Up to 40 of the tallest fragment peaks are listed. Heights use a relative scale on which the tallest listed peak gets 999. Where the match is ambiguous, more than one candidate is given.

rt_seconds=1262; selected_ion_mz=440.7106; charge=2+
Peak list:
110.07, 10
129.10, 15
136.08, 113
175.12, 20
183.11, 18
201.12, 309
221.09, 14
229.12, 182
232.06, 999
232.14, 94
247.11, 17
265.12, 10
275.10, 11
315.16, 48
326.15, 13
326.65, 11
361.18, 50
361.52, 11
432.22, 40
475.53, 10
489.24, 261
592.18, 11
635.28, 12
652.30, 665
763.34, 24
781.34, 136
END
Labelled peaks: 175.12 is y1, 232.14 is y2, 361.18 is y3, 432.22 is y4, 489.24 is y5, 652.30 is y6, 326.65 is y6++, 781.34 is y7, 229.12 is b2, 763.34 is y7-H2O, 201.12 is a2, 221.09 is int(YG), 136.08 is immonium Y
Ranking:
#1 VEYGAEGR, 99%
Calculated mass: 879.4086 Da; Explained intensity: 62%; Organism: Homo sapiens; Measured neutral mass: 879.407 Da; Residues whose order the peaks leave open: none

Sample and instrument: In terms of species, the sample is from Homo sapiens. The digestion used trypsin. How were the ions fragmented? By HCD.